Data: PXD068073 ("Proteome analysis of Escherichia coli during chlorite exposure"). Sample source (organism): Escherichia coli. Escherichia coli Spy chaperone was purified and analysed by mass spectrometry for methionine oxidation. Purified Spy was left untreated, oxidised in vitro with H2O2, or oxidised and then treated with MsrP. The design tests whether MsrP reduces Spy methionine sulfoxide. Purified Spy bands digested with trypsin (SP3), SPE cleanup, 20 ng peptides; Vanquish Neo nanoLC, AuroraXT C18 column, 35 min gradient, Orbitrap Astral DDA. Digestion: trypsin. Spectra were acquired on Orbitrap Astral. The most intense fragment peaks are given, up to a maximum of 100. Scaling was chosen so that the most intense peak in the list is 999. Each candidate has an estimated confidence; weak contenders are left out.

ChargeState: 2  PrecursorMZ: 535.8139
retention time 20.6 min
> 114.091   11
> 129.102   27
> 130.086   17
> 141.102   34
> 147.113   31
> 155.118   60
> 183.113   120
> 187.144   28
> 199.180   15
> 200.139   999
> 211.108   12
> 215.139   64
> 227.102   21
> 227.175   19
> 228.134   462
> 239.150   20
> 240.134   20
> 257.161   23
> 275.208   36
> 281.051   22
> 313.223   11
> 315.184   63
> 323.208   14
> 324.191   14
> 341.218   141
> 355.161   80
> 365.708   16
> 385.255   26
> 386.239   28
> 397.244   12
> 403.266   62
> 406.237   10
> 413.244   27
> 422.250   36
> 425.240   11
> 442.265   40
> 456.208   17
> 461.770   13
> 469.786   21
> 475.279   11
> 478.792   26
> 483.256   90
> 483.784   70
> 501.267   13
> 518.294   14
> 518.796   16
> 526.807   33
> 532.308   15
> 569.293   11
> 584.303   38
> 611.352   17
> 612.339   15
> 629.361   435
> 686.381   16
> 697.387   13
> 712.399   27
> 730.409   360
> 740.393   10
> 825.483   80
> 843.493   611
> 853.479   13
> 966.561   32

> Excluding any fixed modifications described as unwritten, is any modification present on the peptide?
No, none.

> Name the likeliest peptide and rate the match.
* NILTPEQKK [0.99]

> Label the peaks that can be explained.
ion	m/z
y1-H2O	129.102
y1-NH3	130.086
y1	147.113
int LT-CO	187.144
int IL-CO	199.180
a2	200.139
b2-NH3	211.108
int LT	215.139
int PE	227.102
int IL	227.175
b2	228.134
int QK	257.161
y2	275.208
a3	313.223
y5(2+)	315.184
b3-H2O	323.208
b3-NH3	324.191
b3	341.218
int PEQ	355.161
y6(2+)	365.708
y3-H2O	385.255
y3-NH3	386.239
y3	403.266
y7-H2O(2+)	413.244
y7(2+)	422.250
b4-NH3	425.240
b4	442.265
int TPEQ	456.208
y8-H2O(2+)	469.786
y8(2+)	478.792
int PEQK	483.256
precursor-H2O(2+)	526.807
y4	532.308
y5-H2O	611.352
y5-NH3	612.339
y5	629.361
y6-H2O	712.399
y6	730.409
y7-H2O	825.483
y7	843.493

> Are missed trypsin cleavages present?
1: after K8.